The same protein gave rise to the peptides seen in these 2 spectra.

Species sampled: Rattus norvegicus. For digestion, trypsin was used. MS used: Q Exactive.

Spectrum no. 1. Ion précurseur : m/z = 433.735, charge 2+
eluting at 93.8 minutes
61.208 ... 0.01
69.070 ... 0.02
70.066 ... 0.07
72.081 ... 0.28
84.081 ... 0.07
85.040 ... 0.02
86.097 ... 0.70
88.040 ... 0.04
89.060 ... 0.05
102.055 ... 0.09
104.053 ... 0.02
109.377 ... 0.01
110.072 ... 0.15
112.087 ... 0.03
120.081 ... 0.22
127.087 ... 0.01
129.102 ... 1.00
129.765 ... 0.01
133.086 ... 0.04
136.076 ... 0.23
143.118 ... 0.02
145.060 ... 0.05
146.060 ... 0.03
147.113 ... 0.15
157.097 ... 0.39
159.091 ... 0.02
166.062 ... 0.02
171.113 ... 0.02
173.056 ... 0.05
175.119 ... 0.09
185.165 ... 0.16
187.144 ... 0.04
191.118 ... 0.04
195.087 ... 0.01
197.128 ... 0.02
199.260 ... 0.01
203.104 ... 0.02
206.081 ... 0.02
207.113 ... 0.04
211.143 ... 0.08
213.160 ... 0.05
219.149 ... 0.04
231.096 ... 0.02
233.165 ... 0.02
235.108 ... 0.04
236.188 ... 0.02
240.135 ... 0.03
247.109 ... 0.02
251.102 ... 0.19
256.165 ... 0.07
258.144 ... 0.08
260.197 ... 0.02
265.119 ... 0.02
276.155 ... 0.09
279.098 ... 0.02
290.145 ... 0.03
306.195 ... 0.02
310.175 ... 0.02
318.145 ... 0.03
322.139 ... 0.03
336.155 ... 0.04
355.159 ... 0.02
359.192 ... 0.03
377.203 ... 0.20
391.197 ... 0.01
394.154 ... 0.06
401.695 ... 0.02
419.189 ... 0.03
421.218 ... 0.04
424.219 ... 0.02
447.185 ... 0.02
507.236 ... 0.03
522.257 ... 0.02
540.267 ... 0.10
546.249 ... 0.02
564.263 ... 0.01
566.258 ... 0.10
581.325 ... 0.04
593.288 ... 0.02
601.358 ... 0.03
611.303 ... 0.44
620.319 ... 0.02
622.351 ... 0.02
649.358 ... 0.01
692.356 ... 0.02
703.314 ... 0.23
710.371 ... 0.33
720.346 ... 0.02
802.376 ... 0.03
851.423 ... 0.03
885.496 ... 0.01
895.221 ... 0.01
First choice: (+43.01)-IVAYTEK (0.85)
Ions assigned:
- imm(V), 72.081
- imm(K-NH3), 84.081
- imm(L/I), 86.097
- imm(E), 102.055
- a1, 129.102
- imm(Y), 136.076
- VA-CO internal, 143.118
- y1, 147.113
- b1, 157.097
- VA internal, 171.113
- TE-CO internal, 203.104
- AY-CO internal, 207.113
- TE internal, 231.096
- AY internal, 235.108
- YT-H2O internal, 247.109
- b2, 256.165
- y2-H2O, 258.144
- YT internal, 265.119
- y2, 276.155
- AYT-H2O internal, 318.145
- AYT internal, 336.155
- y3-H2O, 359.192
- y3, 377.203
- y4-H2O, 522.257
- y4, 540.267
- y5-H2O, 593.288
- y5, 611.303
- y6-H2O, 692.356
- y6, 710.371

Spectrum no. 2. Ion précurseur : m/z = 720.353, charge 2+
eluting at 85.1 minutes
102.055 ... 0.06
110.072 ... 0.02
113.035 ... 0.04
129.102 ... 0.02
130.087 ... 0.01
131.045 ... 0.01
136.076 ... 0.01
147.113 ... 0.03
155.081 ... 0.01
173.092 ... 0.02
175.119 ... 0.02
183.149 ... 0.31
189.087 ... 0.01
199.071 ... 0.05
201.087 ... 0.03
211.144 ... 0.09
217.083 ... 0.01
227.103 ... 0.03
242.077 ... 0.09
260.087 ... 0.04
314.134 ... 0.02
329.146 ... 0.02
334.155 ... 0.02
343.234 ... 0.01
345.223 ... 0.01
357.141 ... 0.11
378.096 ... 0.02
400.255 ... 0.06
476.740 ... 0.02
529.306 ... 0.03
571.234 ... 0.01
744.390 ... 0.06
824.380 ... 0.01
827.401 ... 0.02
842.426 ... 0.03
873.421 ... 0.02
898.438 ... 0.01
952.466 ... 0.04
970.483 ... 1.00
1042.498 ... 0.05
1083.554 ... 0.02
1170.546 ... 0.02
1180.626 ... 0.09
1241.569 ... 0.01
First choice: (+43.01)-SEPIPETNEGPVK (0.90)
Ions assigned:
- imm(E), 102.055
- y1-H2O, 129.102
- y1-NH3, 130.087
- b1, 131.045
- y1, 147.113
- GP internal, 155.081
- PI-CO internal, 183.149
- PI internal, 211.144
- EP internal, 227.103
- b2-H2O, 242.077
- b2, 260.087
- a3, 329.146
- y3, 343.234
- b3, 357.141
- y4, 400.255
- y9-H2O 2+, 476.740
- PETNE internal, 571.234
- y7, 744.390
- y8, 873.421
- y9-H2O, 952.466
- y9, 970.483
- y10, 1083.554
- y11, 1180.626

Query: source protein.
Protein disulfide-isomerase A3 (Pdia3, P11598).

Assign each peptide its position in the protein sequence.
IVAYTEK (219-225), SEPIPETNEGPVK (367-379).

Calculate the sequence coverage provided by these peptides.
They account for 20 of the protein's 505 residues (4%).